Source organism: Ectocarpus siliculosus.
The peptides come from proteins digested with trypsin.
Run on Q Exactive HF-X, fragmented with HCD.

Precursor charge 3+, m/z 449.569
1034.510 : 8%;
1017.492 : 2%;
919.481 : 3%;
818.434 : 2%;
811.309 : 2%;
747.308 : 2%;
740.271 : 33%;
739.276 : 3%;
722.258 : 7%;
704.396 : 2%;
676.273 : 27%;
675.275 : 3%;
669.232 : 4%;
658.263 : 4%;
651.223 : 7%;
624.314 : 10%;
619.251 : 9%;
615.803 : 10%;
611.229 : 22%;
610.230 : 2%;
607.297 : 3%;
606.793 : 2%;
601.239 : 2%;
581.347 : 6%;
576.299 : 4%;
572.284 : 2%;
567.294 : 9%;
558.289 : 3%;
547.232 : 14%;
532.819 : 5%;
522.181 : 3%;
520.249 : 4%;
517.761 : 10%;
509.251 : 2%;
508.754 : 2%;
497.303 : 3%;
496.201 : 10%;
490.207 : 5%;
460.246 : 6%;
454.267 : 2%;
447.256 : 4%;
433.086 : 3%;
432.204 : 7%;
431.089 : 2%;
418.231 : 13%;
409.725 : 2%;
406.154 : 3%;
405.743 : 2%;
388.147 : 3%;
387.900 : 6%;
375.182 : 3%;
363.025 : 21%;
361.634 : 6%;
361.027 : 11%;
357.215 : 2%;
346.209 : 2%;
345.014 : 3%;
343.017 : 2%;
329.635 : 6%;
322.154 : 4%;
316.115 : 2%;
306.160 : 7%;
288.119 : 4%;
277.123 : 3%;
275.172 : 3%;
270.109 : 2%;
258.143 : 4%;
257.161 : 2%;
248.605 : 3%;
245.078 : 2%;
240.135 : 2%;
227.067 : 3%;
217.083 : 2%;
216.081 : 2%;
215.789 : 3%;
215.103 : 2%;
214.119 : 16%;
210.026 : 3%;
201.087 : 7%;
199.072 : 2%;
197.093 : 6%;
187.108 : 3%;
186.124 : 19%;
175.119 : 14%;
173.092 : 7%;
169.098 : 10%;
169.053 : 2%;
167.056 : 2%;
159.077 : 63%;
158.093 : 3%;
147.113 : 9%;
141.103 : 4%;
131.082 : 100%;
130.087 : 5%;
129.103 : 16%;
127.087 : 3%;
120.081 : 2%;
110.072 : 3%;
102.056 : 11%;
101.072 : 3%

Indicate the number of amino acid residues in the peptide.
Residue count: 12.

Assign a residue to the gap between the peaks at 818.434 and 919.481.
The difference is 101.047, which corresponds to threonine (T), residue mass 101.048.

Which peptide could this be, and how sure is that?
VNVDTNKETAQK, probability 0.99

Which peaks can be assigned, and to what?
147.113 → y1+
275.172 → y2+
346.209 → y3+
447.256 → y4+
576.299 → y5+
704.396 → y6+
818.434 → y7+
409.725 → y7++
919.481 → y8+
460.246 → y8++
1034.510 → y9+
517.761 → y9++
567.294 → y10++
624.314 → y11++
214.119 → b2+
129.103 → y1-H2O+
130.087 → y1-NH3+
257.161 → y2-H2O+
258.143 → y2-NH3+
558.289 → y5-H2O+
1017.492 → y9-NH3+
508.754 → y9-H2O++
509.251 → y9-NH3++
615.803 → y11-NH3++
197.093 → b2-NH3+
186.124 → a2+
101.072 → imm Q
102.056 → imm E

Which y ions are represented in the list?
y1, y2, y3, y4, y5, y6, y7, y8, y9, y10 and y11.

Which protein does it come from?
Thioredoxin domain-containing protein (Esi_0118_0045, D7FI80), residues 191 to 202.

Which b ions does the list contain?
b2.